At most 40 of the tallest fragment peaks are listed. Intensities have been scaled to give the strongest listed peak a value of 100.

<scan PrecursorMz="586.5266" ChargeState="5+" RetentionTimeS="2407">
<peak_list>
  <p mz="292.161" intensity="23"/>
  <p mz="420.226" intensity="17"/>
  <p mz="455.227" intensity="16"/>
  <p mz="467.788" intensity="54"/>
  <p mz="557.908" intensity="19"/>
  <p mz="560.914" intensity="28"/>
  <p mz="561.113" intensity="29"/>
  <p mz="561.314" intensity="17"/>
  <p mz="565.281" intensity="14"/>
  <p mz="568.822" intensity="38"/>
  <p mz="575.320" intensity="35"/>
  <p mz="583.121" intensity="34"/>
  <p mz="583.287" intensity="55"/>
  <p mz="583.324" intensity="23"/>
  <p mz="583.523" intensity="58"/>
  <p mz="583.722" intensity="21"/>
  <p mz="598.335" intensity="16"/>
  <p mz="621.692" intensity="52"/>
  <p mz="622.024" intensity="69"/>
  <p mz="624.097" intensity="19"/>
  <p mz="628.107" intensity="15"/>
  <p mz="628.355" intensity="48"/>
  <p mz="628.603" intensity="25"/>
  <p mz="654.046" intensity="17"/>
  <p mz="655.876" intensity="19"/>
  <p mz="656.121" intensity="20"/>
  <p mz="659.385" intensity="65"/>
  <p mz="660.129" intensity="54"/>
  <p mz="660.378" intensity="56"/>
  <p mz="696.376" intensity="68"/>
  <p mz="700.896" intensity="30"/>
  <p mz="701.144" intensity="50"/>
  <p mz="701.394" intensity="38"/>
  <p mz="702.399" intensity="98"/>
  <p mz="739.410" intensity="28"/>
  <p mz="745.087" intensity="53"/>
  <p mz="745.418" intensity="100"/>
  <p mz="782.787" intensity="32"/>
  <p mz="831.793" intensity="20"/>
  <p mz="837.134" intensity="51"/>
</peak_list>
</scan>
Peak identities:
- b(4), 420.226
- internal YKY, 455.227
- y(7)++, 467.788
- y(21)^5, 560.914
- y(21)^5 M+1, 561.113
- y(21)^5 M+2, 561.314
- b(5)-H2O, 565.281
- y(9)++, 568.822
- p-NH3^5, 583.121
- b(5), 583.287
- p-NH3^5 M+1, 583.324
- p-NH3^5 M+2, 583.523
- p-NH3^5 M+3, 583.722
- b(14)+++, 598.335
- y(14)+++, 621.692
- y(14)+++ M+1, 622.024
- y(15)+++, 659.385
- b(6), 696.376
- y(16)+++, 702.399
- y(17)+++, 745.087
- y(17)+++ M+1, 745.418
- y(18)+++, 782.787
- y(19)+++, 837.134
Candidate: GAYKYIQELWRKKQSDVMRFLLR
Assignment confidence: 90%
Modifications: none
Chemical formula: C135H214N38O33S
Error: +0.3 ppm
Matched intensity: 66%
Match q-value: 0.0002
Taxon: Mus musculus
Stretches of unproven order: G1-A2, Y3-K4, W10-Q14, S15-D16, V17-R23

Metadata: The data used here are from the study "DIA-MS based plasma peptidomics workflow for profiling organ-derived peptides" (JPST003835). In terms of species, the sample is from Mus musculus. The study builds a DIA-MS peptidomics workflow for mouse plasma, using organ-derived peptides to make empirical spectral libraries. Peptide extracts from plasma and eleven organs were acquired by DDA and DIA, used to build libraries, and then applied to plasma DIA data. Sample conditions: material: cerebellum; extract: endogenous peptide extract. Note that the peptides were measured with no protease digestion. Instrument used: timsTOF HT.